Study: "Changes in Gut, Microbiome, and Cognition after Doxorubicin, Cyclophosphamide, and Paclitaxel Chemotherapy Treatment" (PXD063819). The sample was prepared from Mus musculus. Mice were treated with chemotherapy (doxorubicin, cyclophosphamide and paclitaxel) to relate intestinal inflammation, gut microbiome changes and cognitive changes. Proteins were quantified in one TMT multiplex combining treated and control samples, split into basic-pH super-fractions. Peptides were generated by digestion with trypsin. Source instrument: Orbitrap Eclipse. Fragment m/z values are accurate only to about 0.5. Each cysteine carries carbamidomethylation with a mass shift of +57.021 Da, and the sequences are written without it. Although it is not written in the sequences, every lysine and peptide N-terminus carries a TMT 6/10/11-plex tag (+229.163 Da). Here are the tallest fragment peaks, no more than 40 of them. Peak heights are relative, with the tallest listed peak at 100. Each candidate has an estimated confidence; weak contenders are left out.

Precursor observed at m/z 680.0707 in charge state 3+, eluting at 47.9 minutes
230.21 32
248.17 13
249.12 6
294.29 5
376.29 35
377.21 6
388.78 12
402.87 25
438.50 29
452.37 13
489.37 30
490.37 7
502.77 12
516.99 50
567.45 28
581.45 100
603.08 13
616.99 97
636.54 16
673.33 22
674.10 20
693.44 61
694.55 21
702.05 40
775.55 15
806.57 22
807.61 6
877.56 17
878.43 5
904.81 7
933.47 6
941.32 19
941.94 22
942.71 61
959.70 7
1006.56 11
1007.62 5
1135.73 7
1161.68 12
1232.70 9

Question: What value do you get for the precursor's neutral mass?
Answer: 2037.190 Da; that is (m/z − 1.00728) times 3.

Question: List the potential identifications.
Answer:
1. KGCVEEALGFLK (confidence 99%)

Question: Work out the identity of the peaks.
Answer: 376.29 is y1 +K; 489.37 is y2 +L; 636.54 is y3 +F; 693.44 is y4 +G; 806.57 is y5 +L; 877.56 is y6 +A; 1006.56 is y7 +E; 1135.73 is y8 +E; 294.29 is b1^2 +K; 402.87 is b3^2 +GC; 452.37 is b4^2 +V; 516.99 is b5^2 +E; 1161.68 is b6 +E; 581.45 is b6^2; 1232.70 is b7 +A; 616.99 is b7^2; 673.33 is b8^2 +L; 702.05 is b9^2 +G; 775.55 is b10^2 +F; 377.21 is y1 M+1; 490.37 is y2 M+1; 694.55 is y4 M+1; 807.61 is y5 M+1; 878.43 is y6 M+1; 1007.62 is y7 M+1

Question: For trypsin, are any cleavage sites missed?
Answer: 1, after K1.

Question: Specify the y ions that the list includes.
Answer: y1, y2, y3, y4, y5, y6, y7 and y8.

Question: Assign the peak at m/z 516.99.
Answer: Peak at m/z 516.99, assigned b5^2: the first 5 residues (KGCVE), charge 2+.